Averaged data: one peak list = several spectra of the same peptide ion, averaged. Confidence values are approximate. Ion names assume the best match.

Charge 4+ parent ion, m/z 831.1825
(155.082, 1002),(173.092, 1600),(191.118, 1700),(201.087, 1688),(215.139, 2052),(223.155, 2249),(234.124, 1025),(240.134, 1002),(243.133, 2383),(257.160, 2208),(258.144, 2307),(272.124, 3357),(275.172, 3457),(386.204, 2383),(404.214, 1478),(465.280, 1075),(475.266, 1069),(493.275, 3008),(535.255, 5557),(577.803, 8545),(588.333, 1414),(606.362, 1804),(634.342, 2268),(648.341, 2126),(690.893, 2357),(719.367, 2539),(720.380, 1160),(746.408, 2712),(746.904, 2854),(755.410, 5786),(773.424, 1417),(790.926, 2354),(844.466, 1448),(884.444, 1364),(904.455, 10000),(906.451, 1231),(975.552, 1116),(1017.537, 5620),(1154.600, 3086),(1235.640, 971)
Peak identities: 904.455 y8; 577.803 y10++; 755.410 y13++; 1017.537 y9; 535.255 y4; 275.172 y2; 272.124 internal AAE; 1154.600 y10; 493.275 internal EIIH; 746.904 y13-NH3++; 746.408 y13-H2O++; 719.367 y6; 243.133 internal EI; 386.204 y3-H2O; 690.893 y12++; 790.926 y14++; 258.144 y2-NH3; 634.342 y11++; 257.160 y2-H2O; 648.341 y5; 215.139 internal EI-CO; 201.087 internal AE; 173.092 internal AE-CO; 404.214 y3; 720.380 y6 isotope
Proposed peptide: ETKEILGIHC[Carbamidomethyl]FGERAAEIIHIGQAIMEQK (confidence 0.90)
Matched intensity: 81%
Backbone bonds with an ion: 12 of 28
Protein: Soluble pyridine nucleotide transhydrogenase (sthA, P27306)
Protein positions: 403-431
Species: Escherichia coli
Stretches of unproven order: E1-A15, G22-Q23, Q28-K29

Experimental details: Species: Escherichia coli. The data were collected using HCD fragmentation.